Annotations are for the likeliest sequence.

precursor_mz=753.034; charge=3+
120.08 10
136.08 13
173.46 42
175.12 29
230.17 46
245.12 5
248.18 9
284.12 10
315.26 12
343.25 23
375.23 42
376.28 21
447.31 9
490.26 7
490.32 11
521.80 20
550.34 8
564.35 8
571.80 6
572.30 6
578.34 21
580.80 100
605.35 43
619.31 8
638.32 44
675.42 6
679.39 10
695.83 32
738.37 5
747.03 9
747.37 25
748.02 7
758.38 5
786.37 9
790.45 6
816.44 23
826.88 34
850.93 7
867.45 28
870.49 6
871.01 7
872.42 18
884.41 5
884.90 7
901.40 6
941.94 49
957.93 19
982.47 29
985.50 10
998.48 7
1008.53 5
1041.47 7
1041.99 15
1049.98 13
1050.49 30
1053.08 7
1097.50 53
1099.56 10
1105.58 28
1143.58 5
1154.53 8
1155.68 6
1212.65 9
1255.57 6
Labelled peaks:
imm(F) 120.08
y1 175.12
intact tag 230.17
y2-NH3 245.12
a1 315.26
b1 343.25
y3 375.23
y4 490.26
b2 490.32
y10-H2O^2 571.80
y10-NH3^2 572.30
y10^2 580.80
b3 605.35
y5 619.31
y11^2 638.32
y12^2 695.83
parent-H2O^3 747.03
parent-NH3^3 747.37
y6-NH3 758.38
y14^2 826.88
b5 867.45
y7-NH3 872.42
b14^2 941.94
y16^2 957.93
b6 982.47
y8-NH3 985.50
b15^2 998.48
b16^2 1041.99
b7 1097.50
y10-NH3 1143.58
b8 1154.53
b9 1255.57
Possible peptides:
1) [TMT6plex]-IFDFDDDGTLNREDLSR - 99%
Modified residues: a TMT 6/10/11-plex tag on the N-terminus; Chemical formula: C94[13C]4H150N25[15N]O35; Calculated mass: 2256.0861 Da; Backbone bonds with an ion: 13 of 16; Species: Homo sapiens; Precursor neutral mass: 2256.080 Da

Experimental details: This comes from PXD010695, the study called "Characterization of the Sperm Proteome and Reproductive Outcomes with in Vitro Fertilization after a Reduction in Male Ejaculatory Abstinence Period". Sample source (organism): Homo sapiens. Conditions of this sample: material: sperm from semen; clinical group: normal. Proteins were subjected to digestion with trypsin. Acquired on Orbitrap Fusion with HCD.